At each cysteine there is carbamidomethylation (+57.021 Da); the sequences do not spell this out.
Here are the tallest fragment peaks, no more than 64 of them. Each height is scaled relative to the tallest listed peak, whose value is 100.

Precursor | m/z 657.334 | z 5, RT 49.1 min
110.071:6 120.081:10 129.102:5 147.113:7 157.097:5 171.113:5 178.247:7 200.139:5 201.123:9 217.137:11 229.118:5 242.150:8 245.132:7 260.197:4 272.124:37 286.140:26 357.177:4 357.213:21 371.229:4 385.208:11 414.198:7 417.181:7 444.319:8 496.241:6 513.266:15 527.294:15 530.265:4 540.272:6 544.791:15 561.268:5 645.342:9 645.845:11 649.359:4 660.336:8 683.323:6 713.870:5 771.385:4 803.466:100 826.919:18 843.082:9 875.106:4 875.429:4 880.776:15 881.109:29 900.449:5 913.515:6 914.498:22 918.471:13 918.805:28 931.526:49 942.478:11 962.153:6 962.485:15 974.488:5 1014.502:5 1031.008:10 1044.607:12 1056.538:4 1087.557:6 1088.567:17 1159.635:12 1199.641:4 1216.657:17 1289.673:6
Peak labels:
mz,ion
527.29,y5
942.48,y9
540.27,y10^2
1289.67,y12
645.34,y12^2
713.87,y13^2
826.92,y15^2
900.45,y16^2
1031.01,y18^2
1087.56,y19^2
843.08,y22^3
880.78,y23^3
918.47,y24^3
962.15,y25^3
171.11,b2
286.14,b3
530.27,b5
771.39,y7-NH3
660.34,b12-NH3^2
417.18,int(GDLM)
110.07,immonium H
120.08,immonium F
645.85,y12^2 isotope
881.11,y23^3 isotope
918.81,y24^3 isotope
962.49,y25^3 isotope
Candidates:
* IGDLMIITDHINFFPEHPLHGPNFPTGPR (secure)
Modifications: none | Chemical formula: C152H224N40O40S | Calculated monoisotopic mass: 3281.6444 Da | Matched intensity: 38% | Precursor neutral mass: 3281.634 Da

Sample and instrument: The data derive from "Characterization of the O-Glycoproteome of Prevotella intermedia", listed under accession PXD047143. The sample was obtained from Prevotella intermedia ATCC 25611 = DSM 20706. Proteins were proteolysed with trypsin. Analysis was carried out on Orbitrap Fusion Lumos.